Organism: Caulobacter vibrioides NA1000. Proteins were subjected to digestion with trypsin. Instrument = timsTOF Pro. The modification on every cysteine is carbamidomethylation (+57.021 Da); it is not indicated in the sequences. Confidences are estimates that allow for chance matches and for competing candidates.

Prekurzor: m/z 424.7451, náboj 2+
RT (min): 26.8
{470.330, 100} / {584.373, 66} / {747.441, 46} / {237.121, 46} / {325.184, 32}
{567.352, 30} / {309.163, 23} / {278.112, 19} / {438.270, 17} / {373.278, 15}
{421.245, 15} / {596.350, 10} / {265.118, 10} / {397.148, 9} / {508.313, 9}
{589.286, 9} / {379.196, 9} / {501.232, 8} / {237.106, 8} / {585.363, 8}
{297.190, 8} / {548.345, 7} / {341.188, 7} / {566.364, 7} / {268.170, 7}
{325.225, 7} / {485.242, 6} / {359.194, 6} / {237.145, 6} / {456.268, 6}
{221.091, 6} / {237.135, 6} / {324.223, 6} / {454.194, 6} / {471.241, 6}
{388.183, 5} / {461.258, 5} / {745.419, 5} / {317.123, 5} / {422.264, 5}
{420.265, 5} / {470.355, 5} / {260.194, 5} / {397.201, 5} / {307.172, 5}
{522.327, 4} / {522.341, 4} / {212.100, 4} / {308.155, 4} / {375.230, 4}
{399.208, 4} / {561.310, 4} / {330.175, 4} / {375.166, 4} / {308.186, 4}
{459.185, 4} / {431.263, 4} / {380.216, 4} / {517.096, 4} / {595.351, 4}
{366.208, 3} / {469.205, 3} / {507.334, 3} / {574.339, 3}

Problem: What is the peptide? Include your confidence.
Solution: TYNPLLK (0.99)

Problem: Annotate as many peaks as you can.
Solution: internal NP (212.100), a2 (237.121), y2 (260.194), b2 (265.118), internal YN (278.112), internal PLL (324.223), internal NPL (325.184), y3 (373.278), internal YNP (375.166), internal NPLL (438.270), b4-NH3 (459.185), y4 (470.330), y5-NH3 (567.352), y5 (584.373), b5 (589.286), y6 (747.441)

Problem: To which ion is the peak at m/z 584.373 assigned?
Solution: The signal at m/z 584.373 is annotated y5: the last 5 residues (NPLLK), charge 1+.

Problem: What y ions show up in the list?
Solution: y2, y3, y4, y5 and y6.

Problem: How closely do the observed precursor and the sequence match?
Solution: Error in ppm: -5.5 (calculated m/z 424.7475).